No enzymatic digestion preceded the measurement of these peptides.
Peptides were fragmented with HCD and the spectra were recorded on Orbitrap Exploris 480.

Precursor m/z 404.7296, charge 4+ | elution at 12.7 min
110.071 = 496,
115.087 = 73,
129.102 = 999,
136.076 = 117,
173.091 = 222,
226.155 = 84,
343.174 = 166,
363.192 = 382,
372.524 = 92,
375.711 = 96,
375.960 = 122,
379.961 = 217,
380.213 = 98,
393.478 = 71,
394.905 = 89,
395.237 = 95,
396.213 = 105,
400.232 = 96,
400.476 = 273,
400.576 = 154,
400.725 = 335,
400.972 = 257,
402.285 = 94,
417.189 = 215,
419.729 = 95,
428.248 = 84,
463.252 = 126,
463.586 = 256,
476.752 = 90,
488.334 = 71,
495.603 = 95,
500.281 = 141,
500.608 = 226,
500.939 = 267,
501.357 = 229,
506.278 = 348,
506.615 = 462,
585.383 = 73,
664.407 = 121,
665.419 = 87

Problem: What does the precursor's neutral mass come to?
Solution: Evaluating 4 × (m/z − 1.00728) gives 1614.889 Da.

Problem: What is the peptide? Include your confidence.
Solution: RMEKRHNYVRKV 0.99

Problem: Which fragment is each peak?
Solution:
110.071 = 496 Imm-H,
115.087 = 73 ?,
129.102 = 999 ?,
136.076 = 117 Imm-Y,
173.091 = 222 ?,
226.155 = 84 ?,
343.174 = 166 ?,
363.192 = 382 ?,
372.524 = 92 b8^3,
375.711 = 96 ?,
375.960 = 122 ?,
379.961 = 217 ?,
380.213 = 98 ?,
393.478 = 71 ?,
394.905 = 89 ?,
395.237 = 95 ?,
396.213 = 105 ?,
400.232 = 96 prec-H2O^4,
400.476 = 273 prec-NH3^4,
400.576 = 154 y9^3,
400.725 = 335 prec-NH3^4 13C,
400.972 = 257 prec-NH3^4 13C2,
402.285 = 94 y3,
417.189 = 215 b3,
419.729 = 95 b6^2,
428.248 = 84 ?,
463.252 = 126 ?,
463.586 = 256 ?,
476.752 = 90 b7^2,
488.334 = 71 ?,
495.603 = 95 ?,
500.281 = 141 b11^3,
500.608 = 226 ?,
500.939 = 267 ?,
501.357 = 229 y4,
506.278 = 348 ?,
506.615 = 462 ?,
585.383 = 73 ?,
664.407 = 121 y5,
665.419 = 87 ?

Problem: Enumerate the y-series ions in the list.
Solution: y3, y4, y5 and y9.

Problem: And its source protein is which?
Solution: Eukaryotic peptide chain release factor subunit 1 (ETF1, P62495, Homo sapiens), residues 194 to 205.

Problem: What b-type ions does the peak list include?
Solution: b3, b6, b7, b8 and b11.